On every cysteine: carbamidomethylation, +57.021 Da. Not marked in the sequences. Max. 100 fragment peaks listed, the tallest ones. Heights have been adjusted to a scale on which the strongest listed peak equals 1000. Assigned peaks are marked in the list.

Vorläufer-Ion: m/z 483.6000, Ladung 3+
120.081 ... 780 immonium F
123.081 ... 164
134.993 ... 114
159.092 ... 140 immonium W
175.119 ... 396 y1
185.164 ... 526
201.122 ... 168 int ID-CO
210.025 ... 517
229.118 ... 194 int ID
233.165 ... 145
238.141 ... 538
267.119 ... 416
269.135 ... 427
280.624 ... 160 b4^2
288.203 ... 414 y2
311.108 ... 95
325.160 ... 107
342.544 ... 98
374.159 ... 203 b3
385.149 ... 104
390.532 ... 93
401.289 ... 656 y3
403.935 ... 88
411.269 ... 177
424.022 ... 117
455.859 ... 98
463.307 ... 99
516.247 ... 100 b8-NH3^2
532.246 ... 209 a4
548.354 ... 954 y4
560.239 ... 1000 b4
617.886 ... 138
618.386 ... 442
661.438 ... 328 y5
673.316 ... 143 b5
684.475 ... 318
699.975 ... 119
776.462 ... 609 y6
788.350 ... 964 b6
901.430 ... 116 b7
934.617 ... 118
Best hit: RCGWIDLFLLR - 0.99
Formula: C67H105N19O15S | Explained intensity: 60% | Cleavages seen: 8 of 10 | Protein match: Adenylosuccinate synthetase (adss-1, P91134) | Protein positions: 337-347 | Organism: Caenorhabditis elegans | Residues the ladder does not order: R1-G3

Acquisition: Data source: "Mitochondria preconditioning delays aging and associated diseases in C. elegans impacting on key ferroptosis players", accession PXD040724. Sample origin: Caenorhabditis elegans. The study asks whether mild iron depletion, through frataxin silencing or the iron chelator bipyridine, protects C. elegans against hypoxia-, age- and proteotoxicity-induced neuromuscular decline, possibly by counteracting ferroptosis. Proteomics of worm lysates was used to examine the mechanism. Recorded for this sample: material: whole worms; extract: tryptic digest of worm lysate. Protein digestion was performed with trypsin. Spectra from Q Exactive.